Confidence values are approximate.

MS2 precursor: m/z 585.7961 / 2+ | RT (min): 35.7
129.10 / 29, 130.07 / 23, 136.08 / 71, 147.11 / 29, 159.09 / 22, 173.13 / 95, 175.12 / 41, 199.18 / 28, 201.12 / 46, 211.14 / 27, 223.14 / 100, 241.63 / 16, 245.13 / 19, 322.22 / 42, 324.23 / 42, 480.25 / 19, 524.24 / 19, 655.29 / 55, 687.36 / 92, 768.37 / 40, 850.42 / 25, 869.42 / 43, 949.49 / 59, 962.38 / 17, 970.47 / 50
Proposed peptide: SLTTLMDSFR
Match confidence: secure
Could also be: -
Molecular formula: C50H83N13O17S
Mass error: +2.2 ppm
Explained intensity: 37%
Bonds covered: 6 of 9
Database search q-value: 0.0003
Precursor neutral mass: 1169.578 Da
Peak assignments:
173.13	a2
655.29	y5
970.47	y8
201.12	b2
869.42	y7
175.12	y1
768.37	y6
524.24	y4

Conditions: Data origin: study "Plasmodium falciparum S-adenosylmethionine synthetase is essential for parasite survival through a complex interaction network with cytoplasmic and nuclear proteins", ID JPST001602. Sample details: organism: Plasmodium falciparum; strain: NF54; extract: streptavidin pull-down of biotinylated proteins; method: nanoLC-MS/MS Orbitrap Exploris 480 DDA positive mode. The protease used was trypsin. MS2 fragmentation method: HCD.